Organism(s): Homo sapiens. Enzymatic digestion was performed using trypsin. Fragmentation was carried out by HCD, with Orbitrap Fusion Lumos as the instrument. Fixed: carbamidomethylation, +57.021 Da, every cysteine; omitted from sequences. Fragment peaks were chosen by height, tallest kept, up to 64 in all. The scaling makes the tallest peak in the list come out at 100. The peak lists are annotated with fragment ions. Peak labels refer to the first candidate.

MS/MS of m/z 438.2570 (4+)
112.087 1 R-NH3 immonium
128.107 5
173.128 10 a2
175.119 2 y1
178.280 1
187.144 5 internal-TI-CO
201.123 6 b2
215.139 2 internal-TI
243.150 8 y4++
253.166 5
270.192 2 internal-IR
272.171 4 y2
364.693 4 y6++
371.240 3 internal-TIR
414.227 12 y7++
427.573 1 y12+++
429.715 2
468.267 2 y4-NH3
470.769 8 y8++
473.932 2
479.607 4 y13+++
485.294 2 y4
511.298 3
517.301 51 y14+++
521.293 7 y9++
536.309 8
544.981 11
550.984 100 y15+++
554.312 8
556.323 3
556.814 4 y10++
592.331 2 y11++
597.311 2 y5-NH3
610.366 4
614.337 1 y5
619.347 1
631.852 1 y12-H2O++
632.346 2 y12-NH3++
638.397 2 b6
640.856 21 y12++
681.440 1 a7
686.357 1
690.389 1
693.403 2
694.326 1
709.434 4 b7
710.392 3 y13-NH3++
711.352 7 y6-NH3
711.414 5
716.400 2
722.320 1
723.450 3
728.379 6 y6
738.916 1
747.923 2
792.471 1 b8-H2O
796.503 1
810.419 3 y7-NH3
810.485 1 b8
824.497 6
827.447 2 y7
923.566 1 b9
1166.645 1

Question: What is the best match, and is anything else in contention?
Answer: VTIRPAATLVNEGRPR
Confidence: 99%